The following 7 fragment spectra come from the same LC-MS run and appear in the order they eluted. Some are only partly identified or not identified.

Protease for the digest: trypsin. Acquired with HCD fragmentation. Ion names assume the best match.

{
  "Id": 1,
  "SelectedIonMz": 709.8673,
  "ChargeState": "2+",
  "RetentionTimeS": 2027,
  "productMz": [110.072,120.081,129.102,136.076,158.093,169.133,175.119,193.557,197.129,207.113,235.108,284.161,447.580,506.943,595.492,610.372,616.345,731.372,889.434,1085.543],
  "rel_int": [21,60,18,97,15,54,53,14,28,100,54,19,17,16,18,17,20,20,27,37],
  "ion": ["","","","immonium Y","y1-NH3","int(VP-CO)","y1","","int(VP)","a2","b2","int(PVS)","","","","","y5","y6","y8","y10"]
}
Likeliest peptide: AYVPVSAN[+0.9840]VVENR
Match probability: 75%
Competing matches: AYVPVSANVVEN[+0.9840]R, 25%

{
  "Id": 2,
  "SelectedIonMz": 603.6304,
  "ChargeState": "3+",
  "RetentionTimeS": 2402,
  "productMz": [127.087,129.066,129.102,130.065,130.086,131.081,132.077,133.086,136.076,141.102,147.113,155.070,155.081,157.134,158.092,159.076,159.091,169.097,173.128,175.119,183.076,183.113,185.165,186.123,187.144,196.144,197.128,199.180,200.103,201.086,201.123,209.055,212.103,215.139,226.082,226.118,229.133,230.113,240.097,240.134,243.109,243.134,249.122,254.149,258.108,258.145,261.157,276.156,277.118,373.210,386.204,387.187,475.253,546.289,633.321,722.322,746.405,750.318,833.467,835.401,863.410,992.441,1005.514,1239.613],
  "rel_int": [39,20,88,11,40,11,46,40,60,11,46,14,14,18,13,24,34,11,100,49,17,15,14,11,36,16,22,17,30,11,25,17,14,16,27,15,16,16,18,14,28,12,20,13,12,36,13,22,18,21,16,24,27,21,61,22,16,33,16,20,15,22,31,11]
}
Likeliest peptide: no reliable match

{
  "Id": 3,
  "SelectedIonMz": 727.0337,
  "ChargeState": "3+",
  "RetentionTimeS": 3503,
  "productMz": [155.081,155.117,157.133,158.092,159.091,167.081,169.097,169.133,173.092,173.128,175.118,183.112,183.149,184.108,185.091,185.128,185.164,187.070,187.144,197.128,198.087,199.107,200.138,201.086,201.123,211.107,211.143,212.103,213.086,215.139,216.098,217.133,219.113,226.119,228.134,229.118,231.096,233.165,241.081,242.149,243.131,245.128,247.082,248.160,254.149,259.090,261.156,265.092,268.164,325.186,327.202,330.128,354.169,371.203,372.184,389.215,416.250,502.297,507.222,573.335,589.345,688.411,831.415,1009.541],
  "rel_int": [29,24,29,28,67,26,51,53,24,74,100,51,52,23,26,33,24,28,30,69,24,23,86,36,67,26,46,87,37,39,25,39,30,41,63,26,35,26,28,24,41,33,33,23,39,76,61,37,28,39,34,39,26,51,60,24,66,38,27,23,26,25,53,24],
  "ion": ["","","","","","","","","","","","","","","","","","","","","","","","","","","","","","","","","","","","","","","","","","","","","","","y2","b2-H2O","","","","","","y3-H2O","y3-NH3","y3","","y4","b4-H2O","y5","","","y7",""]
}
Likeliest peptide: EH[+15.9949]LEPNLEGLTVEEAIQNK
Match probability: 40%

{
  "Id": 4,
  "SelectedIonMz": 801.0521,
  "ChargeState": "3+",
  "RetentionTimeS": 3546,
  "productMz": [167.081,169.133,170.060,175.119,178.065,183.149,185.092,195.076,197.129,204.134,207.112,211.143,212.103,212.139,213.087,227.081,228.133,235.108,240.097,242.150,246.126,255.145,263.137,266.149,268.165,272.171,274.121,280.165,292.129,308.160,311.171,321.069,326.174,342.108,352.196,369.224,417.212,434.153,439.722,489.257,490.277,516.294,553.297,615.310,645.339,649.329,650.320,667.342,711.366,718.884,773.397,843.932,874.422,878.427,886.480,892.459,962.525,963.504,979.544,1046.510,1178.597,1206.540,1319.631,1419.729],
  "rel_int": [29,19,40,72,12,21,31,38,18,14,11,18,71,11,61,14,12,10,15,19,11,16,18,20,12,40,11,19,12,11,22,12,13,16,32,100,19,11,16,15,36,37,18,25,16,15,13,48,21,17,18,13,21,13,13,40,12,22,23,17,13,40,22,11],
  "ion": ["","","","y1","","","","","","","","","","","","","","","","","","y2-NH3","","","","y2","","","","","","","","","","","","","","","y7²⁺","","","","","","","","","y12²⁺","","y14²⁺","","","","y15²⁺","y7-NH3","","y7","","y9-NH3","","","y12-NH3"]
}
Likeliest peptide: WGDSGNPSYGALTDYQFLRPR with an M+1 precursor
Match probability: 90%
Calculated mass: 2399.1295 Da
Share of listed intensity explained: 20%
Backbone bonds with an ion: 6 of 20
Order taken from the database: W1-N6, S8-Y9, G10-D14, Y15-R19

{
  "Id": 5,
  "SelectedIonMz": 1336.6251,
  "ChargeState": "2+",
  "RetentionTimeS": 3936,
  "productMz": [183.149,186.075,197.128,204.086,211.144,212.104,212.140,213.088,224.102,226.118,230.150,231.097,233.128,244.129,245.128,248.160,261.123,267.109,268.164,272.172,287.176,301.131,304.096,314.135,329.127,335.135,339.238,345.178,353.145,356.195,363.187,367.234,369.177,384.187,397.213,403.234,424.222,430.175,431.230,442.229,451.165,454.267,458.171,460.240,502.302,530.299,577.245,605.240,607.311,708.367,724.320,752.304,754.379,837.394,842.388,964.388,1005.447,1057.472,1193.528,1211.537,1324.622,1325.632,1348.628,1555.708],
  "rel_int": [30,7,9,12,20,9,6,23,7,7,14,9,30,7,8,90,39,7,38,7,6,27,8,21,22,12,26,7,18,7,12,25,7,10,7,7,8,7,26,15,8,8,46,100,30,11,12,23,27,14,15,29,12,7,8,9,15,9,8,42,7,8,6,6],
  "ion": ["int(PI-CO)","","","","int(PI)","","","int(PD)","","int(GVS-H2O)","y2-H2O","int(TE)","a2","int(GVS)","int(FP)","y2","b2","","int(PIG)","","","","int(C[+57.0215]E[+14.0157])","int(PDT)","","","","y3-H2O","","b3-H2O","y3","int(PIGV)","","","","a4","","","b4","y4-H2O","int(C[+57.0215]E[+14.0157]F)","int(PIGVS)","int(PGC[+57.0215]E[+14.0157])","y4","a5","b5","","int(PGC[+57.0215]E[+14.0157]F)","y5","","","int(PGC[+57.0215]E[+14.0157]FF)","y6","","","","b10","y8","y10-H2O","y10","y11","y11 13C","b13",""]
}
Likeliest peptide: YPIGVSSEGDITELPGC[+57.0215]E[+14.0157]FFPDTK
Match probability: 90%
Calculated mass: 2671.2364 Da
Share of listed intensity explained: 75%
Backbone bonds with an ion: 12 of 23
Order taken from the database: Y1-P2, I3-G4, S6-D10, I11-E13, P15-G16, C17-E18, T23-K24

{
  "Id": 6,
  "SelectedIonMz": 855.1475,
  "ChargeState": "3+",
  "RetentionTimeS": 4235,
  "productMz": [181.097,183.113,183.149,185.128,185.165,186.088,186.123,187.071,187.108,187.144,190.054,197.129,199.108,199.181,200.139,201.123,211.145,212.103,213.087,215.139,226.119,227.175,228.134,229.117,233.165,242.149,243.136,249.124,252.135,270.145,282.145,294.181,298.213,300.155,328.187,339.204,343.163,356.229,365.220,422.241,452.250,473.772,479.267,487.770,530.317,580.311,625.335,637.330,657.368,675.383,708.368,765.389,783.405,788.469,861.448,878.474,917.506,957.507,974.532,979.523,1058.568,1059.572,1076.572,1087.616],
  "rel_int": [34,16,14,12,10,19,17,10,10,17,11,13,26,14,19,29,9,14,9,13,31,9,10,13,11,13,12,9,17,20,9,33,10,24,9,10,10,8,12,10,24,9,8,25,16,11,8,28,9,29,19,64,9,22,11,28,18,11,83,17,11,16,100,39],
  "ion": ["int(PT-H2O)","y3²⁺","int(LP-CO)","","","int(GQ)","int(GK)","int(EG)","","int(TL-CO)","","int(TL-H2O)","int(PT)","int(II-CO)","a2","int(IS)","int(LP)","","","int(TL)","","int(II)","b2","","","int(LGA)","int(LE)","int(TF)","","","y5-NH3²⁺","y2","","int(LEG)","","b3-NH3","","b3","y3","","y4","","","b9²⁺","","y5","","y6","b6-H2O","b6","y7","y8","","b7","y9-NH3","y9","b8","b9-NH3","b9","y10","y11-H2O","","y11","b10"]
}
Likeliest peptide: [+57.0215]-LGKATFLEGIISSLPTLGAGQSAFK
Match probability: 40%

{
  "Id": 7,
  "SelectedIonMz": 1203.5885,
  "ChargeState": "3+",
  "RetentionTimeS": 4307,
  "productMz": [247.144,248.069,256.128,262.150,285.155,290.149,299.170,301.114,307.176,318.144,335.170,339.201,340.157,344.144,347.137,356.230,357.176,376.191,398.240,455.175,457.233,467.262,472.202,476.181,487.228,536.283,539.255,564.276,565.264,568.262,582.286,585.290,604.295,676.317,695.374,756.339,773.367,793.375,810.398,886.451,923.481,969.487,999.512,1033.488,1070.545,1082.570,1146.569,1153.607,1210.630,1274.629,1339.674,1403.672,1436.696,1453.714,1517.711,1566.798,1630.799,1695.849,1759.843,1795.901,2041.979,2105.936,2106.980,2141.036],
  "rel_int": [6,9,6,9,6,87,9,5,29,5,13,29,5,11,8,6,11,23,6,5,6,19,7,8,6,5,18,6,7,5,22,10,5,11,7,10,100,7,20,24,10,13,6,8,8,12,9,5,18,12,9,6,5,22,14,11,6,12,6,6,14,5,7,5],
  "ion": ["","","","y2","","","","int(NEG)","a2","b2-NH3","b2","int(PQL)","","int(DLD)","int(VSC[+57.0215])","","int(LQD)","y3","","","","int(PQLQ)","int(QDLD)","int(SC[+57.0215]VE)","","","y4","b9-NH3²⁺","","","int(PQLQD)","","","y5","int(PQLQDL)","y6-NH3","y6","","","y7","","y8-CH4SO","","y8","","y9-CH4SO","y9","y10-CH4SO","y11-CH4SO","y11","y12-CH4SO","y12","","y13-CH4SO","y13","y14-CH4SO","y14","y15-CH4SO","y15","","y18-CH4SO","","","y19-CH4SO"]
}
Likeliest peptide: K[+43.0058]YPQLQDLDLFVSC[+57.0215]VEINEGALM[+15.9949]LPHYNSR
Match probability: 65%
Competing matches: [+43.0058]-KYPQLQDLDLFVSC[+57.0215]VEINEGALM[+15.9949]LPHYNSR, 25%